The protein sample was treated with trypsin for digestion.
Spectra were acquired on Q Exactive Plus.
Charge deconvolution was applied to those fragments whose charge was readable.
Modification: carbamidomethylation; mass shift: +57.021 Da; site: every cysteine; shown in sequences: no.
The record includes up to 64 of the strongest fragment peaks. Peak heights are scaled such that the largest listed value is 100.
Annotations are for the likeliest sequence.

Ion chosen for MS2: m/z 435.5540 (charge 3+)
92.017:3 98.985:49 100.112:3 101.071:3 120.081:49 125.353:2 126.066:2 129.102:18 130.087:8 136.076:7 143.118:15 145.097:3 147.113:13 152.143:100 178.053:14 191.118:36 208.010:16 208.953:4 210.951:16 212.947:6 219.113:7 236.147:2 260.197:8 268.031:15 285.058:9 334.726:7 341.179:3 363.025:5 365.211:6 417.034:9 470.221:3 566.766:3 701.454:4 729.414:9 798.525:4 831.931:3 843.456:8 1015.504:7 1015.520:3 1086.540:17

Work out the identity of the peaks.
- y1 +K, 147.113
- y2 +L, 260.197
- y6, 729.414
- y6(2+), 365.211
- y7 +N, 843.456
- y9 +GD, 1015.504
- y10 +A, 1086.540
- b2 +AF, 219.113
- y1-18, 129.102
- y1-17, 130.087
- a2, 191.118
- internal PDK, 341.179
- internal PDKE, 470.221
- immonium F, 120.081

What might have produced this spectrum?
AFAGDNPDKELK
Est. probability: 99%

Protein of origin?
Multifunctional fusion protein (secDF, Q5I6C2), residues 37 to 48; number of other genes with the same peptide: 1.

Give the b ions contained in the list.
b2.

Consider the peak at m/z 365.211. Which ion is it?
m/z: 365.211 | Ion: y6(2+) | Description: the last 6 residues (PDKELK), charge 2+

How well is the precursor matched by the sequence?
Calculated m/z 435.5542 implies an error of -0.5 ppm.